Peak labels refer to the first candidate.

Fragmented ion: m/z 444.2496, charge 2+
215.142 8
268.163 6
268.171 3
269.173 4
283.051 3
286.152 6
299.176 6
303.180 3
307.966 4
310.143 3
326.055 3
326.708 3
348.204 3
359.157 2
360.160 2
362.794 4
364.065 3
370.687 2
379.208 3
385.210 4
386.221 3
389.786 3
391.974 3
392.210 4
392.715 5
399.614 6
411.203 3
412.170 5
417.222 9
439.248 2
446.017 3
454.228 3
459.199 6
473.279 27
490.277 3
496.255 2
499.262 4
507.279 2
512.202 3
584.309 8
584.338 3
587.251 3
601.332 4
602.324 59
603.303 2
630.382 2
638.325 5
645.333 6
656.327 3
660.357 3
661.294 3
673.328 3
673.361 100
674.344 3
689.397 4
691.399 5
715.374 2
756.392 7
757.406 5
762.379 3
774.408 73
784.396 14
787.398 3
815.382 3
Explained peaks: 303.18 is y2 | 473.28 is y4 | 602.32 is y5 | 673.36 is y6 | 774.41 is y7 | 215.14 is b2 | 286.15 is y2-17 | 584.31 is y5-18 | 656.33 is y6-17 | 756.39 is y7-18 | 268.16 is b3-18 | 454.23 is b5-18 | 359.16 is int(TAEG)
Peptide: LTAEGLQR (prob. 85%) / LTAEGIQR (prob. 15%)
These differ only by I and L, which have the same mass.
Calculated mass: 886.4872 Da | Precursor error: -2.9 ppm | Intensity explained: 62% | Backbone bonds with an ion: 5 of 7 | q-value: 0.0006 | From protein: Hypoxia transcriptional regulator FixK (fixK, A0A0H3C6K6) | Protein positions: 121-128 | Species: Caulobacter vibrioides | Measured neutral mass: 886.485 Da | Stretches of unproven order: G5-L6, Q7-R8

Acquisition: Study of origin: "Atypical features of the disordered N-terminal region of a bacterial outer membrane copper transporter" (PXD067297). The sample originates from Caulobacter vibrioides NA1000. Conditions of this sample: strain: NA1000; medium: PYE. The enzyme used for digestion was trypsin. The experiment used timsTOF Pro as its mass spectrometer.